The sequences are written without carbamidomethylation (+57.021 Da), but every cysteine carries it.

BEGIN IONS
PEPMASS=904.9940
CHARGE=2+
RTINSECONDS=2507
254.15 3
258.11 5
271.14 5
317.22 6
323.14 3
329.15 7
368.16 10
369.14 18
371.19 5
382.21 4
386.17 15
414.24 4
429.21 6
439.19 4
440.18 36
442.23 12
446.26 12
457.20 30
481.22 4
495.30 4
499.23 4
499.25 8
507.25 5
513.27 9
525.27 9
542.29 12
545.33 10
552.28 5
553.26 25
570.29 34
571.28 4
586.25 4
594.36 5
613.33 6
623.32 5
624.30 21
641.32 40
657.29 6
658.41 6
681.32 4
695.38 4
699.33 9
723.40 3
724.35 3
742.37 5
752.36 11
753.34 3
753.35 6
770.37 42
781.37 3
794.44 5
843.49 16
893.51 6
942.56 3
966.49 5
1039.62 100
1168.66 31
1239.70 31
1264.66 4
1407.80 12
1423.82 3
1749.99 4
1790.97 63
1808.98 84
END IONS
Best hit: QAADALAEPVGQIVEAVK
Reliability: 0.99
Mods: none; Elemental formula: C79H133N21O27; Calculated monoisotopic mass: 1807.9680 Da; Error: +3.0 ppm; Matched intensity: 78%; Taxon: Caulobacter vibrioides; Stretches of unproven order: Q1-A3, G11-Q12, A16-K18
Ion assignments:
- 254.15: int. PVG
- 258.11: int. AAD
- 271.14: b3
- 317.22: y3
- 329.15: int. AADA
- 368.16: b4-H2O
- 369.14: b4-NH3
- 371.19: int. ADAL
- 382.21: int. PVGQ
- 386.17: b4
- 429.21: a5
- 439.19: b5-H2O
- 440.18: b5-NH3
- 446.26: y4
- 457.20: b5
- 495.30: int. PVGQI
- 542.29: a6
- 545.33: y5
- 552.28: b6-H2O
- 553.26: b6-NH3
- 570.29: b6
- 594.36: int. PVGQIV
- 613.33: a7
- 623.32: b7-H2O
- 624.30: b7-NH3
- 641.32: b7
- 658.41: y6
- 742.37: a8
- 752.36: b8-H2O
- 753.34: b8-NH3
- 770.37: b8
- 843.49: y8
- 942.56: y9
- 966.49: b10
- 1039.62: y10
- 1168.66: y11
- 1239.70: y12
- 1264.66: b13
- 1423.82: y14
- 1808.98: precursor

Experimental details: The sample analysed here came from Caulobacter vibrioides NA1000. The enzyme used for digestion was trypsin. Instrument: timsTOF Pro.